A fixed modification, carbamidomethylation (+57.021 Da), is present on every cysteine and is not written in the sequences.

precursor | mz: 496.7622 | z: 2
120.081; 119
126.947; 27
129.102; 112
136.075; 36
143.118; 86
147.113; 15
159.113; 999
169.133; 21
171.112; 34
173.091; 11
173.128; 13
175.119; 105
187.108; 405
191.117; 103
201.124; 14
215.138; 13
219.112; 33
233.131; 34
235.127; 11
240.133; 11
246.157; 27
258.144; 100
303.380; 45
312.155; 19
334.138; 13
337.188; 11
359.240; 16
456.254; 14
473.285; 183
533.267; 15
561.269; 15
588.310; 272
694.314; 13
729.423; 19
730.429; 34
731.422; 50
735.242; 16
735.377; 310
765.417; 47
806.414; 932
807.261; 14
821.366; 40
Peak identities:
175.119,y1
246.157,y2
359.240,y3
473.285,y4
588.310,y5
735.377,y6
806.414,y7
187.108,b2
258.144,b3
456.254,y4-NH3
240.133,b3-H2O
159.113,a2
143.118,VA-CO internal
171.112,VA internal
191.117,AF-CO internal
219.112,AF internal
334.138,AFD internal
120.081,Imm-F
Suggested sequence: SVAFDNIAR
Posterior probability: 99%
PTMs: none
Formula: C43H69N13O14
Calculated mass: 991.5087 Da
Mass error: +1.2 ppm
Matched intensity: 85%
Residues the ladder does not order: S1-V2

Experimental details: Enzyme: trypsin. Fragmentation by HCD.